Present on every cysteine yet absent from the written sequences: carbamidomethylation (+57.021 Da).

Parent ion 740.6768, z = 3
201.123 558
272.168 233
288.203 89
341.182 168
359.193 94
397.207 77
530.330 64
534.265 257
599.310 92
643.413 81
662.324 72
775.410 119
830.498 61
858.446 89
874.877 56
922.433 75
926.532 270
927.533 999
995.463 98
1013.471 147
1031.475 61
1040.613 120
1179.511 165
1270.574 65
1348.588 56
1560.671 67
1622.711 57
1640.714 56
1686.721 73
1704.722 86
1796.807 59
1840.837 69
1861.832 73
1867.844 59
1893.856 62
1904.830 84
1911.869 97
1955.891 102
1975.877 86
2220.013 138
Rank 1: SLASISTPDSSTIM(+15.99)IQPFDR with a calcium ion in place of two protons (+37.947 Da) (unlocalised)
Estimated probability: 40%
Measured neutral mass: 2219.009 Da
What each peak is:
b2 201.123
y4 534.265
b4-H2O 341.182
p 2220.013
y6 775.410
y18-CH4SO 1955.891
b4 359.193
y7-CH4SO 858.446
y7 922.433
y16 1861.832
y5 662.324
y13 1560.671
y15++ 874.877

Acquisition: Organisms in this study: Synechococcus sp. and Picosynechococcus sp. PCC 7002. The sample: strain: PCC 7002; material: cells; medium: A+ medium, 37 °C, continuous light; treatment: biotin-phenol 2.5 mM 30 min then H2O2 10 mM 1 min (APEX2 labelling); extract: streptavidin enrichment of biotinylated proteins, on-bead trypsin digest. Digestion: trypsin. Mass spectrometer: Q Exactive HF-X. Where isotope peaks gave a fragment's charge, it was converted to its singly charged m/z.